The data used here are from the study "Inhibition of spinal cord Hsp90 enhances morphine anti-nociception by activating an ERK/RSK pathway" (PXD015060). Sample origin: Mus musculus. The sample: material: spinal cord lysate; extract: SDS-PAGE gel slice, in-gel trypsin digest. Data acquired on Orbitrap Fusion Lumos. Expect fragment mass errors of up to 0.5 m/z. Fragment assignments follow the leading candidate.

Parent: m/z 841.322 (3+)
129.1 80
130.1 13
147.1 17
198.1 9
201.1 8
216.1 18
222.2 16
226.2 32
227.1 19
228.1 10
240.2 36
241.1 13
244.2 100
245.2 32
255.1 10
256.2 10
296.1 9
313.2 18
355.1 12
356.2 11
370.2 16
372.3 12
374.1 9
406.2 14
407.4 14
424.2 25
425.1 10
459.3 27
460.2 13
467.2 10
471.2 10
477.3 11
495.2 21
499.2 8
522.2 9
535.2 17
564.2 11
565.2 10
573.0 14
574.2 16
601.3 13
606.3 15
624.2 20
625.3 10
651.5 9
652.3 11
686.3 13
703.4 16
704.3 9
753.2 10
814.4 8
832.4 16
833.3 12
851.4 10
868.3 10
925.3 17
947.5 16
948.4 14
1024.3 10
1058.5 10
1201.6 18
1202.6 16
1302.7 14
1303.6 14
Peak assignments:
147.1	y1
244.2	y2
372.3	y3
459.3	y4
574.2	y5
703.4	y6
832.4	y7
947.5	y8
240.2	b2
522.2	b4
851.4	b7
129.1	y1-18
226.2	y2-18
814.4	y7-18
573.0	y10-98(2+)
1201.6	y11-98
222.2	b2-18
424.2	b4-98
495.2	b5-98
624.2	b6-98
753.2	b7-98
868.3	b8-98
925.3	b9-98
601.3	y11-98(2+) or y16(3+)
1058.5	y19(2+) or y9-17
625.3	b6-98+i
704.3	y6+i
1202.6	y11-98+i
Leading candidate: [Gln->pyro-Glu]-QKS[Phospho]DAEEDGVTGS[Phospho]QDEEDSKPK
Chance of being right: 0.90
Runners-up: [Gln->pyro-Glu]-QKS[Phospho]DAEEDGVT[Phospho]GSQDEEDSKPK (prob. 0.05)
These differ only in where the modification sits.
Mods: cyclisation to pyroglutamate on the N-terminus, phosphorylation on S3 and phosphorylation on S13
Formula: C94H150N26O51P2
Calculated monoisotopic mass: 2520.9418 Da
Explained intensity: 57%
Bonds covered: 11 of 21
Source protein: Calnexin (Canx, P35564)
Protein's organism: Mus musculus
Measured neutral mass: 2520.944 Da